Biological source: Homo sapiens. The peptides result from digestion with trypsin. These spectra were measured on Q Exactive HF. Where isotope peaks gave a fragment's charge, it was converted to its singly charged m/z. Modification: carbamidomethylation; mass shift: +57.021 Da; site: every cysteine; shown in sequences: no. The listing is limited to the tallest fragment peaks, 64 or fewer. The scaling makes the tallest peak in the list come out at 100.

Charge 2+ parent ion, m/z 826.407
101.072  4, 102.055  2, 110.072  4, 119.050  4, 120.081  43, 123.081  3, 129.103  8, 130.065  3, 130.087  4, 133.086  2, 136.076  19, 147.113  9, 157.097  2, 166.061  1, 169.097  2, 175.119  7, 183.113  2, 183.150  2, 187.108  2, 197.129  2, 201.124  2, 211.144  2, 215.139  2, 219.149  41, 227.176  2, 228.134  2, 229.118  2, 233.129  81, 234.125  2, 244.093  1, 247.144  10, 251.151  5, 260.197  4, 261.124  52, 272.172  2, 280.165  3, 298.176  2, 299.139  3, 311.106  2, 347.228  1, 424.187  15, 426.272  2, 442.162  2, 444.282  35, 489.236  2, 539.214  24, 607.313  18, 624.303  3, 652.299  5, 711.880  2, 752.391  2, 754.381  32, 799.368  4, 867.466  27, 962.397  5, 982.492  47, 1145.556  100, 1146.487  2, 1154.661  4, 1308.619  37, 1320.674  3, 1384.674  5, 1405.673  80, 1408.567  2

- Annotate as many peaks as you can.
  147.11 = y1; 260.20 = y2; 347.23 = y3; 444.28 = y4; 607.31 = y5; 754.38 = y6; 867.47 = y7; 982.49 = y8; 1145.56 = y9; 1308.62 = y10; 1405.67 = y11; 247.14 = b2; 129.10 = y1-H2O; 130.09 = y1-NH3; 426.27 = y4-H2O; 219.15 = a2; 183.11 = int(SL-H2O); 197.13 = int(VP); 201.12 = int(SL); 229.12 = int(DL); 233.13 = int(PY-CO); 261.12 = int(PY); 280.17 = int(PSL-H2O); 298.18 = int(PSL); 311.11 = int(FM(diox)); 424.19 = int(PYY); 442.16 = int(YYD); 539.21 = int(PYYD); 652.30 = int(PYYDL); 799.37 = int(PYYDLF); 120.08 = Imm-F; 136.08 = Imm-Y

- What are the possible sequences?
  FVPYYDLFM(diox)PSLK (prob. 0.90)

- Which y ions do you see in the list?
  y1, y2, y3, y4, y5, y6, y7, y8, y9, y10 and y11.

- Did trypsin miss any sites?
  Zero missed sites.

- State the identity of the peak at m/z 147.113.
  The signal at m/z 147.113 is annotated y1: the last residue (K), charge 1+.